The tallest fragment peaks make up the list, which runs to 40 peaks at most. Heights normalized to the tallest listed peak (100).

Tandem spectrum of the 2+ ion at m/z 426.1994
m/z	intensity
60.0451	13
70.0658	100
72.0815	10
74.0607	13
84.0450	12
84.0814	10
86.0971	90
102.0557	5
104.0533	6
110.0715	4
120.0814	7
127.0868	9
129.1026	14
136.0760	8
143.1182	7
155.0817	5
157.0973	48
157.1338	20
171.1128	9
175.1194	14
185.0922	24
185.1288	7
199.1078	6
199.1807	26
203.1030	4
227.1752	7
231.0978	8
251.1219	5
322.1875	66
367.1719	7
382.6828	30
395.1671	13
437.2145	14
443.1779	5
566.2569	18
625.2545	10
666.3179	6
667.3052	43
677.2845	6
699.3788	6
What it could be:
* SPTEDFR (prob. 99%)
Calculated monoisotopic mass: 850.3821 Da | Precursor mass error: +2.5 ppm | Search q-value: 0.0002 | Taxon: Homo sapiens | Measured neutral mass: 850.384 Da
Fragment matches:
y1 175.1194
y2 322.1875
y3 437.2145
y4 566.2569
y5 667.3052
y6++ 382.6828
b2 185.0922
b6 677.2845
a1 60.0451
a2 157.0973
PT-CO internal 171.1128
PT internal 199.1078
TE-CO internal 203.1030
TE internal 231.0978
PTED internal 443.1779
imm. P 70.0658
imm. T 74.0607
imm. E-H2O 84.0450
imm. E 102.0557
imm. F 120.0814

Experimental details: Biological source: Homo sapiens. Conditions of this sample: treatment: bait: biotinylated LINC00955 RNA probe. The digest was prepared with trypsin. The instrument in this experiment was Q Exactive HF; ions were fragmented by HCD.